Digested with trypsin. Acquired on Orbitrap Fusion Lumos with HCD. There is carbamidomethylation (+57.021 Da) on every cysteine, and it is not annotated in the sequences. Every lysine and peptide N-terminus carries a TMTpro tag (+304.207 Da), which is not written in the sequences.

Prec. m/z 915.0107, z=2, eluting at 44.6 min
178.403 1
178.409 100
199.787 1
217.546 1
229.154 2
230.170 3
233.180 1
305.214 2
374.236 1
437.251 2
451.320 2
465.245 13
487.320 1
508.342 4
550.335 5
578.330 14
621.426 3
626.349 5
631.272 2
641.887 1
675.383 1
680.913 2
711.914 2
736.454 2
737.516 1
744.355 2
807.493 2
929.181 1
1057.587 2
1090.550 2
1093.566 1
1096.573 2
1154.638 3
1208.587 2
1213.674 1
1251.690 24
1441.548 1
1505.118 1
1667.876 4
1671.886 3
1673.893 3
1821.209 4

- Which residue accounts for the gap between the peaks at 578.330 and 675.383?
  The spacing comes out at 97.053. That corresponds to proline (P), residue mass 97.053.

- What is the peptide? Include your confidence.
  1) CIPPSYADLGK | 99%

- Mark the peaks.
  451.320 -> y1 | 508.342 -> y2 | 621.426 -> y3 | 736.454 -> y4 | 807.493 -> y5 | 1057.587 -> y7 | 1154.638 -> y8 | 1251.690 -> y9 | 626.349 -> y9++ | 465.245 -> b1 | 578.330 -> b2 | 675.383 -> b3 | 1093.566 -> b7 | 1208.587 -> b8 | 437.251 -> a1 | 550.335 -> a2 | 631.272 -> internal PPSYAD | 305.214 -> whole tag

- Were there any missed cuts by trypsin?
  Missed sites: 0.

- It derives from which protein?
  Non-selective voltage-gated ion channel VDAC2 (VDAC2, P45880), residues 13 to 23.